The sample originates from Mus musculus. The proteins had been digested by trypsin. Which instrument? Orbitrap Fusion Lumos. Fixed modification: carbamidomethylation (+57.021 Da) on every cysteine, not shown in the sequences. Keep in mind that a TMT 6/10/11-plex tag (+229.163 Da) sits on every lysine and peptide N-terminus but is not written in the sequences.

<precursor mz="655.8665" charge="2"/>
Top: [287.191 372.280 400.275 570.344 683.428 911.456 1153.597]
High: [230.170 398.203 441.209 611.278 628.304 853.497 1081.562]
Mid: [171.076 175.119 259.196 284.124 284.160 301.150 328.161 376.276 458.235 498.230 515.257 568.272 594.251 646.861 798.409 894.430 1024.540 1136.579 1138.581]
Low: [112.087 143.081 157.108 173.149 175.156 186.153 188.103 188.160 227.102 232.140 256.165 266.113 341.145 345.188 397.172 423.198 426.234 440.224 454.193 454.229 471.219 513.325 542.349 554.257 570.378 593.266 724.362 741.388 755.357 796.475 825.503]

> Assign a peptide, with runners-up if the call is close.
GLP[Oxidation]GLP[Oxidation]GP[Oxidation]P[Oxidation]GR
Reliability: 0.90

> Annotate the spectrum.
  112.087 R-NH3 immonium
  143.081 P[Oxidation]G-CO internal
  157.108 y1-H2O
  171.076 P[Oxidation]G internal
  175.119 y1
  227.102 P[Oxidation]P[Oxidation] internal
  230.170 cleaved tag
  232.140 y2
  259.196 a1
  284.124 P[Oxidation]GP[Oxidation] internal
  284.160 LP[Oxidation]G internal
  287.191 b1
  328.161 y3-NH3
  341.145 GP[Oxidation]P[Oxidation]G internal
  345.188 y3
  372.280 a2
  397.172 P[Oxidation]GP[Oxidation]P[Oxidation] internal
  400.275 b2
  440.224 y4-H2O
  441.209 y4-NH3
  454.193 P[Oxidation]GP[Oxidation]P[Oxidation]G internal
  454.229 P[Oxidation]GLP[Oxidation]G internal
  458.235 y4
  498.230 y5-NH3
  513.325 b3
  515.257 y5
  542.349 a4
  570.344 b4
  611.278 y6-NH3
  628.304 y6
  646.861 precursor-H2O 2+
  683.428 b5
  724.362 y7-NH3
  741.388 y7
  796.475 b6
  798.409 y8
  825.503 a7
  853.497 b7
  894.430 y9-NH3
  911.456 y9
  1024.540 y10

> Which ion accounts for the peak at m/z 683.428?
The peak at m/z 683.428 is assigned to b5, which represents the first 5 residues (GLPGL), charge 1+.

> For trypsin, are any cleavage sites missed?
Missed sites: 0.

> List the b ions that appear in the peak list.
b1, b2, b3, b4, b5, b6 and b7.